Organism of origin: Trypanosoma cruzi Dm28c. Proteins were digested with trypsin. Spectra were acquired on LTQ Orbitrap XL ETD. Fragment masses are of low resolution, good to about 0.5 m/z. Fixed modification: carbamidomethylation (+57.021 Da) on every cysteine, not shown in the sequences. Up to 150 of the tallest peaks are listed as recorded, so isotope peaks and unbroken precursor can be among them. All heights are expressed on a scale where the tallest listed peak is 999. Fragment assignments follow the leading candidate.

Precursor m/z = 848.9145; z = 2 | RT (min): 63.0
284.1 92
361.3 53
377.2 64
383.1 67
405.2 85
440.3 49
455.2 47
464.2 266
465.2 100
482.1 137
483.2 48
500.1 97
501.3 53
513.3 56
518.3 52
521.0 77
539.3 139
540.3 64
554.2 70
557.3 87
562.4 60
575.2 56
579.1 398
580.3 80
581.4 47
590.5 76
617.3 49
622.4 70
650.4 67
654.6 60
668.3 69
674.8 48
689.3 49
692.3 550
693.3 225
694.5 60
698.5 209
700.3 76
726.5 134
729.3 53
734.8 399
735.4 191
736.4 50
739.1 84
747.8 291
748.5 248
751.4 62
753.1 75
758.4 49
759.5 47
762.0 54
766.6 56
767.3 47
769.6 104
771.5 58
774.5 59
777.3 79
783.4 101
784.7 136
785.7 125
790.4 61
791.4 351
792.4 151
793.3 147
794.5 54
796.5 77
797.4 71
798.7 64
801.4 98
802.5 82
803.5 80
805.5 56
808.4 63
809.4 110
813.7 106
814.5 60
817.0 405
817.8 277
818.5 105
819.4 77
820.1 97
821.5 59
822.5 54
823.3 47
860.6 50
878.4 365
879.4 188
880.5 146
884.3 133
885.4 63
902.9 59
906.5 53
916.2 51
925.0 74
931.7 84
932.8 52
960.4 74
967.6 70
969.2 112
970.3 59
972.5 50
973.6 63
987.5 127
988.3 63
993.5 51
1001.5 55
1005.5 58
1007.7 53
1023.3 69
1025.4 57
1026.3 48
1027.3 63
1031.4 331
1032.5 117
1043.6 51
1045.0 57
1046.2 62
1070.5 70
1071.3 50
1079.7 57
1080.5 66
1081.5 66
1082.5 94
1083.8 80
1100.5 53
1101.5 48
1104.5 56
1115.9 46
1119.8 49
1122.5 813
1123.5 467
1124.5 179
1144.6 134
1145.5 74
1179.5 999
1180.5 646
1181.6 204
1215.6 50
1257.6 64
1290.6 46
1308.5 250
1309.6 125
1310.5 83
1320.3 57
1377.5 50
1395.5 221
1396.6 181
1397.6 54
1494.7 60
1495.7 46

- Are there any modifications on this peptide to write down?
  None to report.

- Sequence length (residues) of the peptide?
  Length: 16 residues.

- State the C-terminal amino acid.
  R = arginine.

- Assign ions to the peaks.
  * 377.2 = y3 +AMR
* 464.2 = y4 +S
* 579.1 = y5 +D
* 692.3 = y6 +L
* 791.4 = y7 +V
* 878.4 = y8 +S
* 1025.4 = y9 +F
* 1122.5 = y10 +P
* 1179.5 = y11 +G
* 1308.5 = y12 +E
* 1395.5 = y13 +S
* 698.5 = y13^2+
* 747.8 = y14^2+ +V
* 575.2 = b6
* 819.4 = b8 +PF
* 906.5 = b9 +S
* 1005.5 = b10 +V
* 1104.5 = y10-18
* 1290.6 = y12-18
* 284.1 = b3-18
* 500.1 = b5-18
* 557.3 = b6-18
* 801.4 = b8-18
* 987.5 = b10-18
* 1100.5 = b11-18
* 465.2 = y4 M+1
* 580.3 = y5 M+1
* 693.3 = y6 M+1
* 792.4 = y7 M+1
* 879.4 = y8 M+1
* 988.3 = b10-18 M+1
* 1123.5 = y10 M+1
* 1180.5 = y11 M+1
* 1309.6 = y12 M+1
* 1396.6 = y13 M+1

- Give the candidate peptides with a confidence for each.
  TTVSEGPFSVLDSAMR (prob. 99%)

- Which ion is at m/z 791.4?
  The m/z 791.4 peak is y7, meaning the last 7 residues (VLDSAMR), charge 1+.

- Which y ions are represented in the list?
  y3, y4, y5, y6, y7, y8, y9, y10, y11, y12, y13 and y14.

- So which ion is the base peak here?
  Ion y11 is the peak at m/z 1179.5: the last 11 residues (GPFSVLDSAMR), charge 1+.